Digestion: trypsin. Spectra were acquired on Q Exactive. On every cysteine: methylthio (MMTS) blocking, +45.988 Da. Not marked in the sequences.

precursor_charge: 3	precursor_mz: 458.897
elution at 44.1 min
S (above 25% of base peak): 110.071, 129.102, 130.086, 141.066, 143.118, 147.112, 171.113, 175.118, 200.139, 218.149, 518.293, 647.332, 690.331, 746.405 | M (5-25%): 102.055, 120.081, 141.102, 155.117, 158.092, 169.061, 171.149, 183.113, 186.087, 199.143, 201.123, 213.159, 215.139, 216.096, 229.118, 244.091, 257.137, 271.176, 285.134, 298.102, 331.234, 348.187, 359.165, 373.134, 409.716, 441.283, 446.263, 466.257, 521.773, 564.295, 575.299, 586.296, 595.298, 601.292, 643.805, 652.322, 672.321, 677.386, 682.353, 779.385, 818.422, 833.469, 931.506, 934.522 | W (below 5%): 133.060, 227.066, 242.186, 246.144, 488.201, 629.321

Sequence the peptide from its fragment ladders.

The 3+ precursor ion, m/z 458.897, has neutral mass 1373.669 Da.

y ions read from the C-terminal end; the starting point is water plus a proton (19.018):
y1 147.112: +128.094 = K
y2 218.149: +71.037 = A
y3 331.234: +113.085 = L/I
y4 446.263: +115.029 = D
y5 575.299: +129.036 = E
y6 690.331: +115.032 = D
y7 818.422: +128.091 = K
y8 931.506: +113.084 = L/I
Delta (MH+ - last y): 443.17 = a gap, left open

Together the steps give {443.17}LKDEDLAK, with each open stretch written as its mass. L = Leu or Ile.

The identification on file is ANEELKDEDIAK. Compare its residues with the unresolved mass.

The gap of 443.17 is ANEE, calculated 443.165.
The whole peptide comes to 1373.667 Da, against 1373.669 measured.

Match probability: 99%
Fragment annotation: imm E at 102.055, y1-H2O at 129.102, y1-NH3 at 130.086, y1 at 147.112, a2 at 158.092, b2-NH3 at 169.061, b2 at 186.087, y2-H2O at 200.139, y2-NH3 at 201.123, y2 at 218.149, b3-NH3 at 298.102, y3 at 331.234, internal NEE at 373.134, y7++ at 409.716, y4 at 446.263, y8++ at 466.257, internal KDED at 488.201, y9-H2O++ at 521.773, y5 at 575.299, y10-H2O++ at 586.296, y10++ at 595.298, y11-NH3++ at 643.805, y11++ at 652.322, y6-H2O at 672.321, y6 at 690.331, y7 at 818.422, y8 at 931.506